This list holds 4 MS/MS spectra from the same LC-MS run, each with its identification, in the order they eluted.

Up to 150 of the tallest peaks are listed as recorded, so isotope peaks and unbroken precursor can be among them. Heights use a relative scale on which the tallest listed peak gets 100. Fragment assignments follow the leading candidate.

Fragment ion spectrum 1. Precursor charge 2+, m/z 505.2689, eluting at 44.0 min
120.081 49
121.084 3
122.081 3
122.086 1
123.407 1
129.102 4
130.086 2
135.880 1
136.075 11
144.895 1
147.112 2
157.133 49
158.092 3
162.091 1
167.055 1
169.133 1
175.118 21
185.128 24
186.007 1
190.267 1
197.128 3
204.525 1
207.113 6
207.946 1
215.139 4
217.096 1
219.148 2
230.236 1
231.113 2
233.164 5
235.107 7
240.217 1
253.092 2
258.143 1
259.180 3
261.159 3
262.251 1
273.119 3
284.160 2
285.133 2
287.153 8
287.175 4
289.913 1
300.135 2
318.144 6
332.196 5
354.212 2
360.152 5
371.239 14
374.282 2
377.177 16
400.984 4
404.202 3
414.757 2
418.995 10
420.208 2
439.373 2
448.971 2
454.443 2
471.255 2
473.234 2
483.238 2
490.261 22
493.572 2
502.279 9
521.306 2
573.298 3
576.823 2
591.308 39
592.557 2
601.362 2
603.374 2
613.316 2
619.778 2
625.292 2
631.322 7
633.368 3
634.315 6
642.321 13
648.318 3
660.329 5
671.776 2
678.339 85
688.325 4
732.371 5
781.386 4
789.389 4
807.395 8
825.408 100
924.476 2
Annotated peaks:
y1 +R	175.118
y3 +SD	377.177
y4 +I	490.261
y5 +T	591.308
y6 +S	678.339
y7 +F	825.408
b2 +AL	185.128
b3 +F	332.196
y1-NH3	158.092
y2-NH3	273.119
y3-NH3	360.152
y4-NH3	473.234
y5-H2O	573.298
y5-H2O 2+	287.153
y6-H2O	660.329
y7-H2O	807.395
y7-H2O 2+	404.202
a2	157.133
TI-H2O internal	197.128
FS-CO internal	207.113
TI internal	215.139
FS-H2O internal	217.096
LF-CO internal	233.164
FS internal	235.107
LF internal	261.159
Imm-F	120.081
Imm-F isotope	121.084
Likeliest peptide: ALFSTISDR (firm, 99%)
Mods: none

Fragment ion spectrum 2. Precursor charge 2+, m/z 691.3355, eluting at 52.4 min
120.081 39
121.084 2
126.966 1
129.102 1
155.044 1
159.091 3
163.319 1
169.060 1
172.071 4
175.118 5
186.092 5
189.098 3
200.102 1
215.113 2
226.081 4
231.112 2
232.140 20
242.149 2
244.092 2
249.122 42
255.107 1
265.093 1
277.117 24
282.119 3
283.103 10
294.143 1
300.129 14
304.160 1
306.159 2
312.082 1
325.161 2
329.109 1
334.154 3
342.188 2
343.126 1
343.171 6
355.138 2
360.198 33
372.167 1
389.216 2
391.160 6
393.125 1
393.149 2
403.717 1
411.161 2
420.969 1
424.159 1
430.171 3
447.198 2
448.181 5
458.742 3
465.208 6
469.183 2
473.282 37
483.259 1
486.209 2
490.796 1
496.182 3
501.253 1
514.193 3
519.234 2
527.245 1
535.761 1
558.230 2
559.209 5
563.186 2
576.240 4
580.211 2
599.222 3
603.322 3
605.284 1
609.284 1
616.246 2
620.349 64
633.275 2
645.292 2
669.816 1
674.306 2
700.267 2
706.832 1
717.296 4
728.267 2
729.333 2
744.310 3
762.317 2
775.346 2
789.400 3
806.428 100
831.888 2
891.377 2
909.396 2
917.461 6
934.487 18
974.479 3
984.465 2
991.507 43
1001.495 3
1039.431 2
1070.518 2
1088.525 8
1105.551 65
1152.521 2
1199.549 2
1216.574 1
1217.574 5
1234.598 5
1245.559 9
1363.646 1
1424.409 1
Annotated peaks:
y1 +R	175.118
y2 +G	232.140
y3 +Q	360.198
y4 +I	473.282
y5 +F	620.349
y6 +W	806.428
y6 2+	403.717
y7 +Q	934.487
y8 +G	991.507
y9 +N	1105.551
y10 +E	1234.598
b2 +FE	277.117
b3 +N	391.160
b4 +G	448.181
b5 +Q	576.240
b6 +W	762.317
y2-NH3	215.113
y3-H2O	342.188
y3-NH3	343.171
y5-NH3	603.322
y6-NH3	789.400
y7-NH3	917.461
y8-NH3	974.479
y9-NH3	1088.525
y10-H2O	1216.574
y10-NH3	1217.574
y10-NH3 2+	609.284
b4-H2O	430.171
b5-H2O	558.230
b5-NH3	559.209
b6-H2O	744.310
b7-H2O	891.377
a2	249.122
NG internal	172.071
EN-H2O internal	226.081
IQ internal	242.149
EN internal	244.092
NGQ internal	300.129
WF-CO internal	306.159
WF internal	334.154
GQW internal	372.167
FIQ internal	389.216
NGQW internal	486.209
GQWF internal	519.234
Imm-F	120.081
Imm-W	159.091
Imm-F isotope	121.084
Likeliest peptide: FENGQWFIQGR (firm, 99%)
Mods: none

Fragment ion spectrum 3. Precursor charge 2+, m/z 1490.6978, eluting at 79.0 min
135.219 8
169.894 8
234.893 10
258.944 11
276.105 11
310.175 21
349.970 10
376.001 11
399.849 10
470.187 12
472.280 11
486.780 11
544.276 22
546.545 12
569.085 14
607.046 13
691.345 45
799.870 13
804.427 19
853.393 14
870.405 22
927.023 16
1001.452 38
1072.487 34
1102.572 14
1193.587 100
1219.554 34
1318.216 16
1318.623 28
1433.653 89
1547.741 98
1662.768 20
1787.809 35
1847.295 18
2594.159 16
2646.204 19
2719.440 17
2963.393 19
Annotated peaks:
y2 +YK	310.175
y4 +YA	544.276
y5 +F	691.345
y6 +I	804.427
y9 +PEY	1193.587
y13	1547.741
y14 +D	1662.768
b8	870.405
b9 +M	1001.452
b10 +A	1072.487
b11 +F	1219.554
b12 +V	1318.623
b13 +D	1433.653
b17	1787.809
Likeliest peptide: ALEFNGTHMAFVDPAADPEYIFYAYK (good, 90%)
Mods: none

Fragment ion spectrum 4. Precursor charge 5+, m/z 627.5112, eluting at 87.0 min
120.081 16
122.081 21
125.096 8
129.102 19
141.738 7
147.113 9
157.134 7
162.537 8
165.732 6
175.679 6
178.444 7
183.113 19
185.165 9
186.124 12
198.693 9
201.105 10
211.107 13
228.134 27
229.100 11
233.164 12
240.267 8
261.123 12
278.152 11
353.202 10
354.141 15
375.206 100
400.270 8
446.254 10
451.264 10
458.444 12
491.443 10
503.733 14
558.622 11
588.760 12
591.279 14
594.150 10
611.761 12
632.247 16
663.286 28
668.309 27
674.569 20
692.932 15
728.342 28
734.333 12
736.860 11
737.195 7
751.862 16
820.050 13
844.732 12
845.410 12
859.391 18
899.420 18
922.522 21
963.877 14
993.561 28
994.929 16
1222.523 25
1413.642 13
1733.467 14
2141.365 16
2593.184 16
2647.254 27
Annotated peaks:
y1 +K	147.113
y2 +M	278.152
y3 +P	375.206
y5 +TD	591.279
y6 +H	728.342
y7 +M	859.391
y8 2+ +F	503.733
y10 +SE	1222.523
y10 2+	611.761
y11 2+ +I	668.309
y21	2593.184
b2 +LN	228.134
y1-H2O	129.102
y2-NH3	261.123
b2-NH3	211.107
HTD internal	354.141
VLTH internal	451.264
Imm-F	120.081
Likeliest peptide: LNVLTHVLEKPYEMMISEFMHTDPMK (good, 90%)
Mods: none

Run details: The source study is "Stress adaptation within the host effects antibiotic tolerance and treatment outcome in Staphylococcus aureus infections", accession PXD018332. The analysed material came from Staphylococcus aureus. Conditions of this sample: extract: insoluble protein fraction, trypsin digest. Cleavage enzyme: trypsin. For these measurements the instrument was Q Exactive.